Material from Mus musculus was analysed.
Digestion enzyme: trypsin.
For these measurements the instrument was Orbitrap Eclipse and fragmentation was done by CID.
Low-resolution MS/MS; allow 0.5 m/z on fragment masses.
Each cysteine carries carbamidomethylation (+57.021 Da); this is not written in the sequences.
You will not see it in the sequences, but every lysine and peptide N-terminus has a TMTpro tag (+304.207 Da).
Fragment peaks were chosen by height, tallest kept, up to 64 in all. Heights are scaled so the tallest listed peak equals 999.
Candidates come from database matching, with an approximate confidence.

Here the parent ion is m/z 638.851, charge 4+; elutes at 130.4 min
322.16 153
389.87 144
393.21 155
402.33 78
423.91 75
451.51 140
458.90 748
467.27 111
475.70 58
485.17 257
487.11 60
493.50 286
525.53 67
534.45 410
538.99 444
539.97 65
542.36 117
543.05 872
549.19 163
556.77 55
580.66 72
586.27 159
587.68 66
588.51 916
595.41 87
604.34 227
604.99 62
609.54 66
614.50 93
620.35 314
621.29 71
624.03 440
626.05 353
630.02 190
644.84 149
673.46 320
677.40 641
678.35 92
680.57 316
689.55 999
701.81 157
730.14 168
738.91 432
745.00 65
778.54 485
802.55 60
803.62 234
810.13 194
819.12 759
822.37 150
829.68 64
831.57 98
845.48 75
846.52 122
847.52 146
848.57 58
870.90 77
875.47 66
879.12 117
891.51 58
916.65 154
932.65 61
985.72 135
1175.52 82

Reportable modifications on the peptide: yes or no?
No, none.

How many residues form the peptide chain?
22 residues.

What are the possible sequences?
- LGITNLCVIGGDGSLTGANLFR 0.99

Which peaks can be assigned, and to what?
322.16 -> y2, 389.87 -> y7^2, 458.90 -> b6^2, 538.99 -> b7^2, 588.51 -> b3, 595.41 -> y12-18^2, 604.34 -> y12^2, 620.35 -> y5, 621.29 -> y5+i, 677.40 -> y6, 678.35 -> y6+i, 689.55 -> b4 or y14^2, 730.14 -> y15-18^2, 738.91 -> y15^2, 778.54 -> y7, 803.62 -> b5, 810.13 -> y16-18^2, 819.12 -> y16^2, 831.57 -> b14^2, 875.47 -> y17^2, 879.12 -> b15-18^2, 891.51 -> y8, 916.65 -> b6, 932.65 -> y18^2